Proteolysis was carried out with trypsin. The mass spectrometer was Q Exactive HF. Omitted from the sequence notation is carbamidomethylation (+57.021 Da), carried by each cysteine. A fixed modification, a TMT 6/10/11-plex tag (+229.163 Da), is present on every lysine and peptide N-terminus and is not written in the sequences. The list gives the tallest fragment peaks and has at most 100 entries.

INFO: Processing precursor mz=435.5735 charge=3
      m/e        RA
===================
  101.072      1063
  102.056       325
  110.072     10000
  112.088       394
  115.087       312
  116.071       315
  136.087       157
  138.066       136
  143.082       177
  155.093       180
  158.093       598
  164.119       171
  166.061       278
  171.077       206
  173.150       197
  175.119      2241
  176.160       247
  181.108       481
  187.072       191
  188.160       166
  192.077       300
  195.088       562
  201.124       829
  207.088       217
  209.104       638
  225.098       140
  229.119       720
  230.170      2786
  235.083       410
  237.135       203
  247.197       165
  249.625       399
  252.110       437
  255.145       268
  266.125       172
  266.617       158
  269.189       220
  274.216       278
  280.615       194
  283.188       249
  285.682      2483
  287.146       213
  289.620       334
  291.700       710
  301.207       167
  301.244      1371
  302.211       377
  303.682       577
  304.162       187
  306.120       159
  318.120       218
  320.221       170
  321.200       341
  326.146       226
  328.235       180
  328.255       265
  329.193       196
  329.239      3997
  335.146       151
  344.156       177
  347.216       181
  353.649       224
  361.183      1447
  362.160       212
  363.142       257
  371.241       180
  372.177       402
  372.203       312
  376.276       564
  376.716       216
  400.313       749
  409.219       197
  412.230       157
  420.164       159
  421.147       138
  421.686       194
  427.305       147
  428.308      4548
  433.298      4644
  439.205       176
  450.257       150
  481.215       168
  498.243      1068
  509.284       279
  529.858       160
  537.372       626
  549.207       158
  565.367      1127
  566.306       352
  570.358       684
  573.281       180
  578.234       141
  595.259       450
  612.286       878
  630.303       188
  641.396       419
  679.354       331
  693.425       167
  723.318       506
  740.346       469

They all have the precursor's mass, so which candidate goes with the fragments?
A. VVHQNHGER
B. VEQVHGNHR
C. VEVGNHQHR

Answer: A

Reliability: firm, 99%
Assigned peaks:
ion	m/z
H immonium	110.072
b2	428.308
b1	329.239
tag ion	230.170
y1	175.119
y3	361.183
a1	301.244
b3	565.367
y4	498.243
Q immonium	101.072
y5	612.286
a2	400.313
a3	537.372
y1-17	158.093
int. HG	195.088
y6-17	723.318
y6	740.346
y5-17	595.259
int. NH	252.110
y4^2+	249.625
R-17 immonium	112.088
E immonium	102.056
b3^2+	283.188
y6-17^2+	362.160
int. VH	237.135
int. GE	187.072
y2	304.162
b4^2+	347.216
y3-17	344.156
y7^2+	439.205
int. HQ	266.125
y4-17	481.215
b4	693.425